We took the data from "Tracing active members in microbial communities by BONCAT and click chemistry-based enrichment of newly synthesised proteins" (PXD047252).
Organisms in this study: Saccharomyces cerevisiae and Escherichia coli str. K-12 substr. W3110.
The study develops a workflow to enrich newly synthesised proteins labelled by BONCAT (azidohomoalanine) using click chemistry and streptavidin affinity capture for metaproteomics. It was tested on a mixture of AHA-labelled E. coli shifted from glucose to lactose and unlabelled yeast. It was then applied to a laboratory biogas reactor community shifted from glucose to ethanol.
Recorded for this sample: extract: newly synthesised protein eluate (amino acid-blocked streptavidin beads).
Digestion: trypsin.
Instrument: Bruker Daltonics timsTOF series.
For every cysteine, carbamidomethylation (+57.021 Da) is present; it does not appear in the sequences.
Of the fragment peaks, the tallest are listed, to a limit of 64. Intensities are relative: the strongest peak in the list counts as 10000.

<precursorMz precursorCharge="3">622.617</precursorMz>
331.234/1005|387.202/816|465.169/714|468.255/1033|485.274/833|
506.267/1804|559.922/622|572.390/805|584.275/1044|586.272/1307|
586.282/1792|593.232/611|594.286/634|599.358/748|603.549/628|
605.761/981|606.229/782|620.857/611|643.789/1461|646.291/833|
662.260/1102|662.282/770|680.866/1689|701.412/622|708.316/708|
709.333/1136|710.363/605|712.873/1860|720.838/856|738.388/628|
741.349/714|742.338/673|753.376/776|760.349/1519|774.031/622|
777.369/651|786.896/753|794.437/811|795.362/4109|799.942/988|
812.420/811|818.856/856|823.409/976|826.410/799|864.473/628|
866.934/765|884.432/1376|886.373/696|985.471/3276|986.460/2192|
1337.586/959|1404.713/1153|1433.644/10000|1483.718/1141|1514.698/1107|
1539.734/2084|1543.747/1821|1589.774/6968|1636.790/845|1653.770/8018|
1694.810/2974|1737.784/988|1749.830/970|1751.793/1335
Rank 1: EFGVFDWHANGTATDAK (85%); or anything else (15%)
Formula: C84H116N22O27 | Order taken from the database: E1-F2, G3-V4, H8-A9, N10-K17
Ions assigned:
| m/z | ion |
|---|---|
| 586.282 | y(11)++ |
| 643.789 | y(12)++ |
| 708.316 | b(13)-NH3++ |
| 760.349 | y(8)-NH3 |
| 777.369 | y(8) |
| 795.362 | y(15)++ |
| 985.471 | y(10) |
| 1433.644 | y(13) |
| 1514.698 | y(14)-H2O |